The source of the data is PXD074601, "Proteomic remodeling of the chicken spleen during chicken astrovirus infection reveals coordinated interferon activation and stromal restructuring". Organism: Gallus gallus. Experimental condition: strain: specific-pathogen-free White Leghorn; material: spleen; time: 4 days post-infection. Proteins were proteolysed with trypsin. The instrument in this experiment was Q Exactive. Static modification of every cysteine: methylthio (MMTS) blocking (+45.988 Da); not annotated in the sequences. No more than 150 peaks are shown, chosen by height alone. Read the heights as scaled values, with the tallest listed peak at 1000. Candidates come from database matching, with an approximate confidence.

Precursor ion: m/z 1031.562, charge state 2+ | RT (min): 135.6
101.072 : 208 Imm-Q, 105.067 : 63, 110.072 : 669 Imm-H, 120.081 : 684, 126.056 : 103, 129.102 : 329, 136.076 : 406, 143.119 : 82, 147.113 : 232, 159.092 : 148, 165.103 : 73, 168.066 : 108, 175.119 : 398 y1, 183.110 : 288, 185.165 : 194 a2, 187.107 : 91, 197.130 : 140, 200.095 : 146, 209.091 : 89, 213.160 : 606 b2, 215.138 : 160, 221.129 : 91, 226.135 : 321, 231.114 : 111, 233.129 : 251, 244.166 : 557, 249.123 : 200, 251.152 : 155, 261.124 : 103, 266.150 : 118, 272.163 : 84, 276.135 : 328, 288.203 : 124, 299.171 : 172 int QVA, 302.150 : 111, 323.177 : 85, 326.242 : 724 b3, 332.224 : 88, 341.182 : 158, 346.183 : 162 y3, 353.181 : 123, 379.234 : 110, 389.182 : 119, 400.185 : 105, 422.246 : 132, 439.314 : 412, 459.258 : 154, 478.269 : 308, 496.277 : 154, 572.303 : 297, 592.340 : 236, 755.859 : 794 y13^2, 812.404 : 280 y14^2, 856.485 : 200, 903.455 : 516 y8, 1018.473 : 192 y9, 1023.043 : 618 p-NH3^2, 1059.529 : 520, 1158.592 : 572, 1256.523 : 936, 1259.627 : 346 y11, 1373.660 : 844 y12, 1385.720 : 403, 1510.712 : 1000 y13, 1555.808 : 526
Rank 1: VLLLLHNLQDQVAQMGNR
How sure: 99%
Other contenders: -
Modified residues: none
Chemical formula: C89H152N28O26S
Calculated monoisotopic mass: 2061.1153 Da
Explained intensity: 41%
Cleavages seen: 10 of 17
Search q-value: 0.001
Species: Gallus gallus
Order taken from the database: V1-L2, L8-Q9, Q11-M15, G16-N17